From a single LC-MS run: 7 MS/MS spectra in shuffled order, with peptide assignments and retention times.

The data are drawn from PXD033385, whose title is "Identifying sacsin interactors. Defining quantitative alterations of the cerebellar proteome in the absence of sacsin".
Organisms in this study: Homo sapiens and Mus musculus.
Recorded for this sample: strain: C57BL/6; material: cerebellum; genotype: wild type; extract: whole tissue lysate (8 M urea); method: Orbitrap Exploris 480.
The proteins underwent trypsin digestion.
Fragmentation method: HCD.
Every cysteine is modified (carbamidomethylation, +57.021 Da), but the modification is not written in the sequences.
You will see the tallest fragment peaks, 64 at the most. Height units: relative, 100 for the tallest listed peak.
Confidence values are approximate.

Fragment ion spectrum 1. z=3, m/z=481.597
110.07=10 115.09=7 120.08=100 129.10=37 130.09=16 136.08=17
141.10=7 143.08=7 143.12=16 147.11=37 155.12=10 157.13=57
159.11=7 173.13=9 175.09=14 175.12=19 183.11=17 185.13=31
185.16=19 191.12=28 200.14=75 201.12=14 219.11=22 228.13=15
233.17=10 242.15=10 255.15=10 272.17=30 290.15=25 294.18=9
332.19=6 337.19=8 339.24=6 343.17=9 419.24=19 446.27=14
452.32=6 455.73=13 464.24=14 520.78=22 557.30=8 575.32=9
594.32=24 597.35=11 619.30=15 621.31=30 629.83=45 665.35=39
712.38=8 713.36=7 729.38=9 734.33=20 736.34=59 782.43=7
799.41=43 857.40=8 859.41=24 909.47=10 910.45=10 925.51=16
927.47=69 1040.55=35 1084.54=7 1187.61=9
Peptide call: IAAFLQSDRFFK - 0.99
Identified fragments:
110.07=10[?] 115.09=7[internal-AA-28] 120.08=100[F immonium] 129.10=37[y1-18] 130.09=16[y1-17] 136.08=17[?]
141.10=7[?] 143.08=7[internal-AA] 143.12=16[?] 147.11=37[y1] 155.12=10[?] 157.13=57[a2]
159.11=7[?] 173.13=9[?] 175.09=14[?] 175.12=19[?] 183.11=17[?] 185.13=31[b2]
185.16=19[?] 191.12=28[internal-AF-28] 200.14=75[?] 201.12=14[?] 219.11=22[internal-AF] 228.13=15[?]
233.17=10[?] 242.15=10[internal-LQ] 255.15=10[?] 272.17=30[?] 290.15=25[internal-AAF] 294.18=9[y2]
332.19=6[internal-AFL] 337.19=8[?] 339.24=6[?] 343.17=9[?] 419.24=19[?] 446.27=14[?]
452.32=6[?] 455.73=13[y7-17(2+)] 464.24=14[y7(2+)] 520.78=22[y8(2+)] 557.30=8[?] 575.32=9[?]
594.32=24[y9(2+)] 597.35=11[y4] 619.30=15[?] 621.31=30[y10-17(2+)] 629.83=45[y10(2+)] 665.35=39[y11(2+)]
712.38=8[y5] 713.36=7[?] 729.38=9[?] 734.33=20[?] 736.34=59[?] 782.43=7[?]
799.41=43[y6] 857.40=8[?] 859.41=24[?] 909.47=10[?] 910.45=10[y7-17] 925.51=16[?]
927.47=69[y7] 1040.55=35[y8] 1084.54=7[?] 1187.61=9[y9]
Recorded at 54.8 min

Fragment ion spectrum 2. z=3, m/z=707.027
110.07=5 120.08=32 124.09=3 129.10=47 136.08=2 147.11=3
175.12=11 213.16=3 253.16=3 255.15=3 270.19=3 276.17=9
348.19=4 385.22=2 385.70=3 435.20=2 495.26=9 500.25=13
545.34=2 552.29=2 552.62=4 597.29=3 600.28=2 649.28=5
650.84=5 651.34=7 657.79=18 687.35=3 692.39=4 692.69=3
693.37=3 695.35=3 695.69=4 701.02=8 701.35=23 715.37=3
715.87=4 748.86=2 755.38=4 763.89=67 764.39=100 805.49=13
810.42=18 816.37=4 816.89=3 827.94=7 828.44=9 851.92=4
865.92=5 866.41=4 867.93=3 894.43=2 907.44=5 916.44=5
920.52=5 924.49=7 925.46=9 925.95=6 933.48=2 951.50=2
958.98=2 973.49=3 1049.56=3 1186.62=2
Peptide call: LRDDNRYHEDIFGVTLR - 0.99
Identified fragments:
110.07=5[H immonium] 120.08=32[F immonium] 124.09=3[?] 129.10=47[?] 136.08=2[Y immonium] 147.11=3[?]
175.12=11[y1] 213.16=3[?] 253.16=3[b2-17] 255.15=3[?] 270.19=3[b2] 276.17=9[?]
348.19=4[?] 385.22=2[b3] 385.70=3[b6(2+)] 435.20=2[?] 495.26=9[?] 500.25=13[b4]
545.34=2[y5] 552.29=2[?] 552.62=4[?] 597.29=3[?] 600.28=2[b9(2+)] 649.28=5[b10-17(2+)]
650.84=5[?] 651.34=7[?] 657.79=18[b10(2+)] 687.35=3[?] 692.39=4[?] 692.69=3[?]
693.37=3[?] 695.35=3[?] 695.69=4[?] 701.02=8[p-18(3+)] 701.35=23[p-17(3+)] 715.37=3[?]
715.87=4[?] 748.86=2[?] 755.38=4[?] 763.89=67[?] 764.39=100[?] 805.49=13[y7]
810.42=18[y13(2+)] 816.37=4[b13(2+)] 816.89=3[?] 827.94=7[?] 828.44=9[?] 851.92=4[?]
865.92=5[b14(2+)] 866.41=4[?] 867.93=3[y14(2+)] 894.43=2[?] 907.44=5[b15-18(2+)] 916.44=5[b15(2+)]
920.52=5[y8] 924.49=7[?] 925.46=9[?] 925.95=6[?] 933.48=2[?] 951.50=2[?]
958.98=2[?] 973.49=3[?] 1049.56=3[y9] 1186.62=2[y10]
Recorded at 44.3 min

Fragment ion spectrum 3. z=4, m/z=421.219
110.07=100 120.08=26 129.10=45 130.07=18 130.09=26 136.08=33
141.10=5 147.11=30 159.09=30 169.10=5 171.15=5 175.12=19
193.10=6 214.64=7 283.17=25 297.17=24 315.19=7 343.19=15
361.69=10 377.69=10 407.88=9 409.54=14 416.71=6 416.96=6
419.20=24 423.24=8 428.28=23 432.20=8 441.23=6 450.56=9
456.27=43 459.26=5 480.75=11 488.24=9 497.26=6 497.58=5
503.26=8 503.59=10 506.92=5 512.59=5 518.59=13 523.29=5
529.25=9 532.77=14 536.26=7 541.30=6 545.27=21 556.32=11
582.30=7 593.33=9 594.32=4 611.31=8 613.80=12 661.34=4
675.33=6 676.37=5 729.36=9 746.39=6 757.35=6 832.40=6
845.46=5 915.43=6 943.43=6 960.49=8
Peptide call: RWIHEDVERQWK - 0.99
Identified fragments:
110.07=100[H immonium] 120.08=26[?] 129.10=45[y1-18] 130.07=18[?] 130.09=26[y1-17] 136.08=33[?]
141.10=5[?] 147.11=30[y1] 159.09=30[W immonium] 169.10=5[?] 171.15=5[?] 175.12=19[?]
193.10=6[?] 214.64=7[?] 283.17=25[?] 297.17=24[b4(2+)] 315.19=7[a2] 343.19=15[b2]
361.69=10[b5(2+)] 377.69=10[?] 407.88=9[b9(3+)] 409.54=14[y9(3+)] 416.71=6[p-18(4+)] 416.96=6[p-17(4+)]
419.20=24[b6(2+)] 423.24=8[y6(2+)] 428.28=23[a3] 432.20=8[?] 441.23=6[?] 450.56=9[b10(3+)]
456.27=43[b3] 459.26=5[?] 480.75=11[y7(2+)] 488.24=9[?] 497.26=6[?] 497.58=5[?]
503.26=8[?] 503.59=10[?] 506.92=5[?] 512.59=5[b11(3+)] 518.59=13[?] 523.29=5[?]
529.25=9[?] 532.77=14[?] 536.26=7[y8-18(2+)] 541.30=6[?] 545.27=21[y8(2+)] 556.32=11[?]
582.30=7[?] 593.33=9[b4] 594.32=4[?] 611.31=8[b9(2+)] 613.80=12[y9(2+)] 661.34=4[y10-18(2+)]
675.33=6[b10(2+)] 676.37=5[?] 729.36=9[y5-17] 746.39=6[y5] 757.35=6[?] 832.40=6[?]
845.46=5[y6] 915.43=6[?] 943.43=6[?] 960.49=8[y7]
Recorded at 25.8 min

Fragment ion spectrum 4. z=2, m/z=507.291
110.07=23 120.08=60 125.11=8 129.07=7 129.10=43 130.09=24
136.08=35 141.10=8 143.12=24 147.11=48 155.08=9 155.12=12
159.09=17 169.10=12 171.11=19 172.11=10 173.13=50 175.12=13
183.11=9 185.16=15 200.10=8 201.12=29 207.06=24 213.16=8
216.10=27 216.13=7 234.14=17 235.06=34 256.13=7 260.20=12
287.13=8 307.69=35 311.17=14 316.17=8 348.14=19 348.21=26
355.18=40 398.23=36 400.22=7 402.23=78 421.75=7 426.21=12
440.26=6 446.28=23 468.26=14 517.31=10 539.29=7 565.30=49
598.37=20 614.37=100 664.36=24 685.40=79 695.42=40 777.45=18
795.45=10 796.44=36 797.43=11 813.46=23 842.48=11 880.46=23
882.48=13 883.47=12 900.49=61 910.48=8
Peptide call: LSQAPAWIK - 0.99
Identified fragments:
110.07=23[?] 120.08=60[?] 125.11=8[?] 129.07=7[?] 129.10=43[y1-18] 130.09=24[y1-17]
136.08=35[?] 141.10=8[internal-AP-28] 143.12=24[?] 147.11=48[y1] 155.08=9[?] 155.12=12[?]
159.09=17[W immonium] 169.10=12[internal-AP] 171.11=19[?] 172.11=10[internal-QA-28] 173.13=50[a2] 175.12=13[?]
183.11=9[b2-18] 185.16=15[?] 200.10=8[internal-QA] 201.12=29[b2] 207.06=24[?] 213.16=8[?]
216.10=27[internal-SQ] 216.13=7[?] 234.14=17[?] 235.06=34[?] 256.13=7[?] 260.20=12[y2]
287.13=8[internal-SQA] 307.69=35[y5(2+)] 311.17=14[b3-18] 316.17=8[?] 348.14=19[?] 348.21=26[?]
355.18=40[internal-PAW] 398.23=36[?] 400.22=7[b4] 402.23=78[?] 421.75=7[?] 426.21=12[internal-APAW]
440.26=6[?] 446.28=23[y3] 468.26=14[internal-PAWI] 517.31=10[y4] 539.29=7[?] 565.30=49[?]
598.37=20[?] 614.37=100[y5] 664.36=24[?] 685.40=79[y6] 695.42=40[?] 777.45=18[?]
795.45=10[?] 796.44=36[y7-17] 797.43=11[?] 813.46=23[y7] 842.48=11[?] 880.46=23[?]
882.48=13[y8-18] 883.47=12[y8-17] 900.49=61[y8] 910.48=8[?]
Recorded at 37.1 min

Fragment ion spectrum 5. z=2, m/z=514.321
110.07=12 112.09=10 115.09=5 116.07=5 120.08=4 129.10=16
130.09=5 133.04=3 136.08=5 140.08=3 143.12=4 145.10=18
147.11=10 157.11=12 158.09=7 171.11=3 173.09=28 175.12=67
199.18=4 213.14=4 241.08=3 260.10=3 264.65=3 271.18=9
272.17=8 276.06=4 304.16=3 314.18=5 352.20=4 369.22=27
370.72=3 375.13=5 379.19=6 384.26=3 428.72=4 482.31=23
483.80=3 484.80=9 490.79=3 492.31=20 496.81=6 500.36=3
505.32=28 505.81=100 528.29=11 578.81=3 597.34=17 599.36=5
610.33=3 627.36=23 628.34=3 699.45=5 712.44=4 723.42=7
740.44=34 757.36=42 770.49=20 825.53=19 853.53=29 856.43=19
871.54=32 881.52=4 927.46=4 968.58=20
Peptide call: RTAAQVLIR - 0.99
Identified fragments:
110.07=12[?] 112.09=10[R-17 immonium] 115.09=5[?] 116.07=5[?] 120.08=4[?] 129.10=16[?]
130.09=5[?] 133.04=3[?] 136.08=5[?] 140.08=3[?] 143.12=4[?] 145.10=18[?]
147.11=10[?] 157.11=12[y1-18] 158.09=7[y1-17] 171.11=3[?] 173.09=28[?] 175.12=67[y1]
199.18=4[?] 213.14=4[?] 241.08=3[?] 260.10=3[?] 264.65=3[b5(2+)] 271.18=9[y2-17]
272.17=8[?] 276.06=4[?] 304.16=3[?] 314.18=5[b6(2+)] 352.20=4[?] 369.22=27[?]
370.72=3[b7(2+)] 375.13=5[?] 379.19=6[?] 384.26=3[y3-17] 428.72=4[?] 482.31=23[?]
483.80=3[?] 484.80=9[?] 490.79=3[?] 492.31=20[?] 496.81=6[?] 500.36=3[y4]
505.32=28[p-18(2+)] 505.81=100[p-17(2+)] 528.29=11[b5] 578.81=3[?] 597.34=17[?] 599.36=5[a6]
610.33=3[b6-17] 627.36=23[b6] 628.34=3[?] 699.45=5[y6] 712.44=4[a7] 723.42=7[b7-17]
740.44=34[b7] 757.36=42[?] 770.49=20[y7] 825.53=19[a8] 853.53=29[b8] 856.43=19[?]
871.54=32[y8] 881.52=4[?] 927.46=4[?] 968.58=20[?]
Probably co-isolated: TAVCDIPPR [z=2] - b2 173.09, y3 369.22, y4 482.31, y5 597.34, y6 757.36, y7 856.43
Recorded at 21.5 min

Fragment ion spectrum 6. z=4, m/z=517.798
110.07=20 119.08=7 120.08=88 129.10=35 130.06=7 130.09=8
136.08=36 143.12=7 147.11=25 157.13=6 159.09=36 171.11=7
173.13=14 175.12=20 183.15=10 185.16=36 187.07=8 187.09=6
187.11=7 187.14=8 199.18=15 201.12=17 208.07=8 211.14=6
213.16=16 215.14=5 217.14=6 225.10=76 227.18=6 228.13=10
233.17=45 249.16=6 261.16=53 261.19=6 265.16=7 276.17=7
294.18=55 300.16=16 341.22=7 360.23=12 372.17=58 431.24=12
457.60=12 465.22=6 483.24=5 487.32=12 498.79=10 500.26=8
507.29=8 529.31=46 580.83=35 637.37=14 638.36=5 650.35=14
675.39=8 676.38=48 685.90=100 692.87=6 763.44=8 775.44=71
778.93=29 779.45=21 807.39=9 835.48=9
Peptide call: VLGELWPLFGGRLTKPER - 0.99
Identified fragments:
110.07=20[?] 119.08=7[?] 120.08=88[F immonium] 129.10=35[?] 130.06=7[?] 130.09=8[?]
136.08=36[?] 143.12=7[?] 147.11=25[?] 157.13=6[?] 159.09=36[W immonium] 171.11=7[?]
173.13=14[?] 175.12=20[y1] 183.15=10[?] 185.16=36[a2] 187.07=8[?] 187.09=6[?]
187.11=7[?] 187.14=8[?] 199.18=15[?] 201.12=17[?] 208.07=8[?] 211.14=6[?]
213.16=16[b2] 215.14=5[?] 217.14=6[?] 225.10=76[?] 227.18=6[?] 228.13=10[?]
233.17=45[?] 249.16=6[?] 261.16=53[?] 261.19=6[?] 265.16=7[y4(2+)] 276.17=7[?]
294.18=55[?] 300.16=16[internal-LGE] 341.22=7[?] 360.23=12[?] 372.17=58[?] 431.24=12[?]
457.60=12[y12(3+)] 465.22=6[?] 483.24=5[?] 487.32=12[?] 498.79=10[y9-17(2+)] 500.26=8[?]
507.29=8[y9(2+)] 529.31=46[y4] 580.83=35[y10(2+)] 637.37=14[y11(2+)] 638.36=5[?] 650.35=14[?]
675.39=8[?] 676.38=48[?] 685.90=100[y12(2+)] 692.87=6[?] 763.44=8[?] 775.44=71[?]
778.93=29[y13(2+)] 779.45=21[?] 807.39=9[?] 835.48=9[y14(2+)]
Recorded at 67.3 min

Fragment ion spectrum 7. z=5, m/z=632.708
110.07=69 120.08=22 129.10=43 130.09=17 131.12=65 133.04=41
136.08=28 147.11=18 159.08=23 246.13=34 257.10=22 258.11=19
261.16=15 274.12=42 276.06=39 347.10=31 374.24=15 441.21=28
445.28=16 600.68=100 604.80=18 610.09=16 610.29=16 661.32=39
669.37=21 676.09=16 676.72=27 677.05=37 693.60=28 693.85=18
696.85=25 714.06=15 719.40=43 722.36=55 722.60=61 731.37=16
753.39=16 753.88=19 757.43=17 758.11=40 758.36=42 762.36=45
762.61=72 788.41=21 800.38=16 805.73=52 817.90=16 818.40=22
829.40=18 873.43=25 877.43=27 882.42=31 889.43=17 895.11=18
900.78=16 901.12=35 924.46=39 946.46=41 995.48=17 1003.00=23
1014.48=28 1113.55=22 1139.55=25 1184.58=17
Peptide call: ICDAATIHCLLEQELAHAVNACSHALNK - 0.99
Identified fragments:
110.07=69[H immonium] 120.08=22[?] 129.10=43[y1-18] 130.09=17[y1-17] 131.12=65[?] 133.04=41[C(cam) immonium]
136.08=28[?] 147.11=18[y1] 159.08=23[?] 246.13=34[a2] 257.10=22[?] 258.11=19[internal-DAA]
261.16=15[y2] 274.12=42[b2] 276.06=39[?] 347.10=31[internal-CDA] 374.24=15[y3] 441.21=28[y12(3+)]
445.28=16[y4] 600.68=100[?] 604.80=18[?] 610.09=16[y27(5+)] 610.29=16[y27(5+)+i] 661.32=39[y12(2+)]
669.37=21[y6] 676.09=16[?] 676.72=27[?] 677.05=37[?] 693.60=28[?] 693.85=18[?]
696.85=25[y13(2+)] 714.06=15[?] 719.40=43[?] 722.36=55[?] 722.60=61[?] 731.37=16[?]
753.39=16[y14(2+)] 753.88=19[?] 757.43=17[?] 758.11=40[?] 758.36=42[?] 762.36=45[?]
762.61=72[?] 788.41=21[?] 800.38=16[?] 805.73=52[y21(3+)] 817.90=16[y15(2+)] 818.40=22[y15(2+)+i]
829.40=18[y7] 873.43=25[y16-17(2+)] 877.43=27[?] 882.42=31[b8] 889.43=17[?] 895.11=18[?]
900.78=16[y24(3+)] 901.12=35[y24(3+)+i] 924.46=39[y25(3+)] 946.46=41[y17(2+)] 995.48=17[?] 1003.00=23[y18(2+)]
1014.48=28[y9] 1113.55=22[y10] 1139.55=25[y20(2+)] 1184.58=17[y11]
Recorded at 69.7 min